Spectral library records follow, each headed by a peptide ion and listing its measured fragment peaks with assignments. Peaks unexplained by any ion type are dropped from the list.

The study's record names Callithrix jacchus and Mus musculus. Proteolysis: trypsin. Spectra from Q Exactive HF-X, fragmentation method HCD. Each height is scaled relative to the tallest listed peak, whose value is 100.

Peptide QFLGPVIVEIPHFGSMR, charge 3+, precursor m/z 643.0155
175.119   31.9 = y1
248.139   28.3 = a2
254.149   21.1 = internal GPV
258.122   8.9 = b2-H2O
276.132   12.5 = b2
310.212   8.2 = internal PVI
342.204   12.5 = internal IVE
367.231   9.1 = internal LGPV
372.185   11.1 = b3-NH3
389.217   9.4 = b3
416.200   19.3 = y7++
428.228   8.1 = b4-H2O
450.210   12.1 = y4
597.275   16.6 = y5
624.339   8.6 = b6-H2O
734.337   8.4 = y6
737.432   11.9 = b7-H2O
831.390   100.0 = y7
944.477   16.9 = y8
965.530   9.2 = b9-H2O
1073.517   24.2 = y9
1172.580   24.4 = y10
How sure: very strong, 99%

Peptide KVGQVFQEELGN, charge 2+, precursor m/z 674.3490
101.071   30.4 = immonium Q
102.055   19.5 = immonium E
120.081   28.3 = immonium F
133.061   100.0 = y1
173.055   73.2 = y2-NH3
190.082   80.6 = y2
285.155   17.0 = y3-H2O
303.165   17.0 = y3
484.326   10.2 = a5
512.320   18.7 = b5
659.390   14.5 = b6
787.447   12.3 = b7
916.486   11.9 = b8
1045.528   37.1 = b9
1158.604   13.4 = b10
How sure: very strong, 99%

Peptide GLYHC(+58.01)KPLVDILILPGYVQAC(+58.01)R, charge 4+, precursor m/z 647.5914
183.150   10.9 = internal PL-CO
199.181   15.5 = internal IL-CO
201.122   19.9 = internal DI-CO
211.145   11.7 = internal PL
227.175   8.7 = internal IL
228.135   6.6 = internal VQ
229.119   15.0 = internal DI
233.059   6.9 = internal AC(+58.01)
268.166   7.0 = internal LPG
310.212   7.5 = internal PLV
318.145   24.9 = internal PGY
319.107   6.4 = y2-NH3
336.132   9.9 = y2
342.202   14.2 = internal DIL
407.170   38.7 = y3
425.239   6.9 = internal PLVD
476.220   26.9 = y8++
517.216   14.1 = y4-H2O
518.203   23.1 = y4-NH3
535.226   81.0 = y4
592.794   10.2 = b10++
634.296   61.8 = y5
649.332   21.9 = b11++
705.874   25.3 = b12++
762.406   7.3 = b13++
797.359   29.6 = y6
854.379   60.1 = y7
951.436   100.0 = y8
953.460   13.4 = b8-NH3
970.481   9.5 = b8
1069.540   17.4 = b9
1184.562   8.1 = b10
1297.653   10.0 = b11
1410.737   12.7 = b12
1523.813   6.5 = b13
1636.927   8.2 = b14
How sure: very strong, 99%